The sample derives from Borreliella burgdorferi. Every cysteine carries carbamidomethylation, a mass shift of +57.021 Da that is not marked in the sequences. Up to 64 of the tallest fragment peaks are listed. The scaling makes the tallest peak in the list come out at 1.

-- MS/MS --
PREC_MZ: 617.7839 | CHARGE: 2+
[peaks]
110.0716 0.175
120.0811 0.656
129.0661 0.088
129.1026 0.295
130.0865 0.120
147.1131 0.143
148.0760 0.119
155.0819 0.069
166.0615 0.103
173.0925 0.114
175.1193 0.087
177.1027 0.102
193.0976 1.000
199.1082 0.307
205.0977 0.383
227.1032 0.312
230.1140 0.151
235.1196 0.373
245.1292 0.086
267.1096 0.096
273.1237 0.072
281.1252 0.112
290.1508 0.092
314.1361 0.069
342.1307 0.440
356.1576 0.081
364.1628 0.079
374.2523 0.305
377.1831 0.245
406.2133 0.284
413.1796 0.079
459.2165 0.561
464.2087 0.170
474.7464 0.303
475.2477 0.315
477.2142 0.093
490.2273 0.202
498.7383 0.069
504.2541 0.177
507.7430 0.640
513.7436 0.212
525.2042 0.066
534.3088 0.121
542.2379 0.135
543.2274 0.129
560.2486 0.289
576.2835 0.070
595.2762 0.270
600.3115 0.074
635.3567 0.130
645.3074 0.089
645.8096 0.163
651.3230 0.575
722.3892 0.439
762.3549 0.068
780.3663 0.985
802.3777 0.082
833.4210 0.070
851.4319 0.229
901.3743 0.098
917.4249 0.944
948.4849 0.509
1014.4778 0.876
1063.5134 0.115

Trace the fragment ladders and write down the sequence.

Precursor (2+) at m/z 617.7839: neutral mass 1233.553 Da.

y series, read from the C-terminus, starting from water plus a proton (19.018):
y1 147.1131: +128.0953 = K
y3 406.2133: +259.1002 = perhaps C(+57.02) + V, or M + Q (order unknown)
y4 534.3088: +128.0955 = K
y5 635.3567: +101.0479 = T
y6 722.3892: +87.0325 = S
y7 851.4319: +129.0427 = E
y8 948.4849: +97.0530 = P
y9 1063.5134: +115.0285 = D
Interval from the last y ion to the full peptide (MH+): 171.05 = perhaps G + N (order unknown)

That gives [171.05 Da]DPESTK[259.1002 Da]K; these steps do not settle the rest.

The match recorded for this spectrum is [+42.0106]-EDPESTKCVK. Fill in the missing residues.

[+42.0106]-E weighs 171.053, for the gap of 171.05.
C[+57.0215]V weighs 259.099, for the gap of 259.1002.
The peptide's calculated mass is 1233.555 Da.

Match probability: 0.99
Fragment ions: y1-H2O+ at 129.10, y1-NH3+ at 130.09, y1+ at 147.11, y3+ at 406.21, y8++ at 474.75, y8++ iso1 at 475.25, y4+ at 534.31, y5+ at 635.36, y6+ at 722.39, y7-H2O+ at 833.42, y7+ at 851.43, y8+ at 948.48, y9+ at 1063.51